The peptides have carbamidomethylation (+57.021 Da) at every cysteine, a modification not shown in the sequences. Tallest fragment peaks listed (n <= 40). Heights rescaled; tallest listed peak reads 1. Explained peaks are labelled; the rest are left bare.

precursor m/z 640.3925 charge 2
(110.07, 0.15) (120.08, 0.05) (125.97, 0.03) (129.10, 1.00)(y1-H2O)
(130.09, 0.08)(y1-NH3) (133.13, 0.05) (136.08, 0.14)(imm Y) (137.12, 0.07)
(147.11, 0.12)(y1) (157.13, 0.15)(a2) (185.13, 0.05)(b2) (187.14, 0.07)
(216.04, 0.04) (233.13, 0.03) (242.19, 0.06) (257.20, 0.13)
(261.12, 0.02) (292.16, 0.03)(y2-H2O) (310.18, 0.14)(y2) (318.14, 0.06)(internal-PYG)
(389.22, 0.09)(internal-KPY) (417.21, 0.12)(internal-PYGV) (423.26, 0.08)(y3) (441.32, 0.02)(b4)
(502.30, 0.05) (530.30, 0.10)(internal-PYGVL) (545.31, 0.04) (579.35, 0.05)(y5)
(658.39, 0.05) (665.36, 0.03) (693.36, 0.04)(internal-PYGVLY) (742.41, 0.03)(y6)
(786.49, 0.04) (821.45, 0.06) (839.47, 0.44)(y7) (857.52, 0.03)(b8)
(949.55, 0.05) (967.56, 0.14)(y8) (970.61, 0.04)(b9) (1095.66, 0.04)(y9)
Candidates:
#1 ALKKPYGVLYK (0.99)
PTMs: none | Theoretical neutral mass: 1278.7700 Da | Measured neutral mass: 1278.770 Da | Stretches of unproven order: A1-L2, G7-V8

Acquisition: Origin (species): Homo sapiens. Sample details: strain: DG75; material: Burkitt lymphoma cells; extract: phosphotyrosine enrichment; method: Q Exactive LC-MS/MS. The fragmentation method was HCD.